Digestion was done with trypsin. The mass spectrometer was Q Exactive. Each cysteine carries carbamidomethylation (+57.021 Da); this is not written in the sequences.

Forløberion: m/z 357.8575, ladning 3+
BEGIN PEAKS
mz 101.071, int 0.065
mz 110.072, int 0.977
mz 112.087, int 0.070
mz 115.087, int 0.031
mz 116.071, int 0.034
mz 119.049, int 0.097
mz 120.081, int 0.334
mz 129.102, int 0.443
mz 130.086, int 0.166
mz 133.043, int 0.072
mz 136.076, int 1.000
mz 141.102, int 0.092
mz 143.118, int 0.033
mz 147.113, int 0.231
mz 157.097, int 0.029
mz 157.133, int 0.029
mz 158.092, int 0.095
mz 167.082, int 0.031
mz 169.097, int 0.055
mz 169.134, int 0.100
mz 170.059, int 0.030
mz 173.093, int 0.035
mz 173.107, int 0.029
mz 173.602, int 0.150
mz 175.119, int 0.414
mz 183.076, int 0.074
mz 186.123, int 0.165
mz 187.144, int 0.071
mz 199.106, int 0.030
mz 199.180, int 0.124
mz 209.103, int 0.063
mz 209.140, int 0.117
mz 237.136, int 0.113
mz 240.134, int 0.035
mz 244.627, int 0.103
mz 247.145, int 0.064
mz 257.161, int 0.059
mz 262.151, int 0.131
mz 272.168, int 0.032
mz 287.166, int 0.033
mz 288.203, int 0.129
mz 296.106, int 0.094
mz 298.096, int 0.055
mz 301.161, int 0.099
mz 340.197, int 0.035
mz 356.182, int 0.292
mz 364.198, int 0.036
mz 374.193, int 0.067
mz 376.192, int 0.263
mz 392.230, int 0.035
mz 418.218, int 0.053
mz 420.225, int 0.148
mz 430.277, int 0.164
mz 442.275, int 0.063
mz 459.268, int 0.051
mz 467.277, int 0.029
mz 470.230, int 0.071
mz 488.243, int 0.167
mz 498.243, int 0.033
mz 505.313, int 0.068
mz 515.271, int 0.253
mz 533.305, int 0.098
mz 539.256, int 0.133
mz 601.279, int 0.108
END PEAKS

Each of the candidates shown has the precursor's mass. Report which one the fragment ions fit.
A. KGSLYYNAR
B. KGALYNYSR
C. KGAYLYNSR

Chosen: C (KGAYLYNSR). A count of matched b and y ions gives 2 for A, 6 for B and 8 for C.

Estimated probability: 0.99
Peak annotations:
  136.076 imm(Y)
  175.119 y1
  120.081 b3-H2O(2+)
  376.192 y3
  186.123 b2
  420.225 b4
  539.256 y4
  262.151 y2
  533.305 b5
  158.092 y1-NH3
  112.087 imm(R-NH3)
  505.313 a5
  257.161 b3
  169.097 b2-NH3
  392.230 a4
  240.134 b3-NH3